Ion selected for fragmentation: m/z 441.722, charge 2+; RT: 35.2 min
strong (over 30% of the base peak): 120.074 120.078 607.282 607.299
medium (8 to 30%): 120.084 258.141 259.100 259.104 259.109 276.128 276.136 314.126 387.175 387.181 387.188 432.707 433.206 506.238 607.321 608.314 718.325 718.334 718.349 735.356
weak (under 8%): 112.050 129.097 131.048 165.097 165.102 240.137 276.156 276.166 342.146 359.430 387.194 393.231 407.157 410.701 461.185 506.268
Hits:
1. FQTTEEK (0.95)
Theoretical neutral mass: 881.4131 Da
Observed mass: 881.429 Da
Residues the ladder does not order: T4-E5, E6-K7
Peak identities:
mz,ion
120.084,imm(F)
258.141,y2-H2O
259.109,b2-NH3
276.136,b2
276.156,y2
387.188,y3-H2O
432.707,precursor-H2O 2+
433.206,precursor-NH3 2+
506.238,y4
607.282,b5
607.299,y5
718.325,y6-NH3
735.356,y6

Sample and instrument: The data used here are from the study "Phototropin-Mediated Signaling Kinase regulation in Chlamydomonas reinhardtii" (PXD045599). Sample source (organism): Chlamydomonas reinhardtii. For digestion, trypsin was used. The spectra were recorded on TripleTOF 5600.